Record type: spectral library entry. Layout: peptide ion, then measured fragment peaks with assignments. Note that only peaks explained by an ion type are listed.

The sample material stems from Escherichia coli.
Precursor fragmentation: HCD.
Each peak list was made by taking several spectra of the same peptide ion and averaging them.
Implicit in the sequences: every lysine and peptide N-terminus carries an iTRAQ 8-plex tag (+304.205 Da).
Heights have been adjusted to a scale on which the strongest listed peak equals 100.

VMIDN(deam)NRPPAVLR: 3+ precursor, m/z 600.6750
104.054/13 (imm. M),158.093/15 (y1-NH3+),175.120/86 (y1+),271.152/13 (internal-NR),305.211/19 (tag ion),
326.712/12 (y6++),404.280/51 (b1+),461.785/100 (y8++),519.299/27 (y9++),535.322/21 (b2+),
555.365/16 (y5+),652.418/60 (y6+),698.875/10 (y12++),763.434/11 (b4+),878.462/14 (b5+)
Certainty: almost certain

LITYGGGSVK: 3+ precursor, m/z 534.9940
136.077/100 (imm. Y),305.211/28 (tag ion),418.296/63 (b1+),451.318/75 (y1+),531.381/26 (b2+),
550.387/13 (y2+),614.420/23 (b3-H2O+),632.430/16 (b3+),808.486/9 (y6+)
Certainty: almost certain